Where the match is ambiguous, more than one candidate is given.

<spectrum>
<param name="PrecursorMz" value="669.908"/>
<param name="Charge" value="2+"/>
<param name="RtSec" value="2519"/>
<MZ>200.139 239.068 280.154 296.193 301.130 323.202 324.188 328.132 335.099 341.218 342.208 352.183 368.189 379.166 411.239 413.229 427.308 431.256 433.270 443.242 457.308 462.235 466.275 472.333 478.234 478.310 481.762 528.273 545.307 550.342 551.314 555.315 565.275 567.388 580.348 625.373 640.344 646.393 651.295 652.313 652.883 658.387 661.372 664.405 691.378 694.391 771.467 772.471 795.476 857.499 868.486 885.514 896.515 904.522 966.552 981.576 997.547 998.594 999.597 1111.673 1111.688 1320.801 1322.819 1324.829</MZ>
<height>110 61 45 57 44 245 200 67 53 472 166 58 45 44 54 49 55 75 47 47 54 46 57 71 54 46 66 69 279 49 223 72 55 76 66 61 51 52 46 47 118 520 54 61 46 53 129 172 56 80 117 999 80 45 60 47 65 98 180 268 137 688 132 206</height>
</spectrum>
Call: QVLINLLNNAVK
Confidence in the match: confident, 99%
Lower-ranked matches: nothing close
Modified residues: none; Elemental formula: C60H107N17O17; Theoretical neutral mass: 1337.8031 Da; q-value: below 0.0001; Protein match: histidine kinase (CCNA_02715, A0A0H3CBC1); Organism: Caulobacter vibrioides; Measured neutral mass: 1337.801 Da
Fragment matches:
a(2) 200.139
b(3)-H2O 323.202
b(3)-NH3 324.188
b(3) 341.218
y(4) 431.256
y(5)-NH3 528.273
y(5) 545.307
b(5)-H2O 550.342
b(5)-NH3 551.314
y(6) 658.387
b(6)-NH3 664.405
y(7) 771.467
y(8)-NH3 868.486
y(8) 885.514
y(9)-NH3 981.576
y(9) 998.594
y(10) 1111.688

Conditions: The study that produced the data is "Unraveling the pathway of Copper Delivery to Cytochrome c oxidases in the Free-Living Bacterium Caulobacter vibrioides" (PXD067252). The sample was prepared from Caulobacter vibrioides NA1000. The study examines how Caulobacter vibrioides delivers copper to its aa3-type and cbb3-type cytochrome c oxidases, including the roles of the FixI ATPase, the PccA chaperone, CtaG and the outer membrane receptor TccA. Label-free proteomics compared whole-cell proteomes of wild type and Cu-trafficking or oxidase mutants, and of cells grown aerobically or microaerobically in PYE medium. Conditions of this sample: strain: NA1000; material: whole cells. The proteins underwent trypsin digestion. Measured on timsTOF Pro.